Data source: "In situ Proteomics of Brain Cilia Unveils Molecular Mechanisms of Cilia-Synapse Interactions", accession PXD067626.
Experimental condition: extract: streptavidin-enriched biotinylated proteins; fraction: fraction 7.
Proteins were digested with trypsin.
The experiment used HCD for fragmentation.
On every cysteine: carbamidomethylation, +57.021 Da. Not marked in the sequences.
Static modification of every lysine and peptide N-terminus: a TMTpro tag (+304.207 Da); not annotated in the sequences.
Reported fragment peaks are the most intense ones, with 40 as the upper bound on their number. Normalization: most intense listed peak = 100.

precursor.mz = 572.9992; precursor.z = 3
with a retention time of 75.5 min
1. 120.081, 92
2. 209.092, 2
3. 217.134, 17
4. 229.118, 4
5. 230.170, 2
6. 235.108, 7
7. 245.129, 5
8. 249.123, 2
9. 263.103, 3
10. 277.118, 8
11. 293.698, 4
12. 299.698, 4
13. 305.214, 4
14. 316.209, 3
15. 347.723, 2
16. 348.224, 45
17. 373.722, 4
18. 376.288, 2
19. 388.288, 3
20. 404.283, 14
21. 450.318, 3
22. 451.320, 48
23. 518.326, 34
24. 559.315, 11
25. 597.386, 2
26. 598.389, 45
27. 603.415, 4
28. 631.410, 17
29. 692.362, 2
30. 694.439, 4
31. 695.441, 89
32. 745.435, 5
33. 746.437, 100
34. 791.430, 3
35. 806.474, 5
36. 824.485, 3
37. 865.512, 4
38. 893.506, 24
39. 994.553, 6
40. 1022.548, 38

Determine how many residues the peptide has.
A total of 9 residues.

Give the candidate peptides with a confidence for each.
VNIDFEPFK
Confidence in the match: secure

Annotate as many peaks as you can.
y1	451.320
y2	598.389
y2(2+)	299.698
y3	695.441
y3(2+)	348.224
y4	824.485
b1	404.283
b2	518.326
b3	631.410
b4	746.437
b5	893.506
b6	1022.548
y4-H2O	806.474
a1	376.288
a3	603.415
a5	865.512
a6	994.553
int(PF-CO)	217.134
int(ID)	229.118
int(DF-CO)	235.108
int(PF)	245.129
int(FE-CO)	249.123
int(DF)	263.103
int(FE)	277.118
imm. F	120.081
cleaved tag	305.214

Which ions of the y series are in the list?
y1, y2, y3 and y4.

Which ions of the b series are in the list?
b1, b2, b3, b4, b5 and b6.

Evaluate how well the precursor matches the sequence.
Referenced to the computed m/z of 572.9987, the error is +0.8 ppm.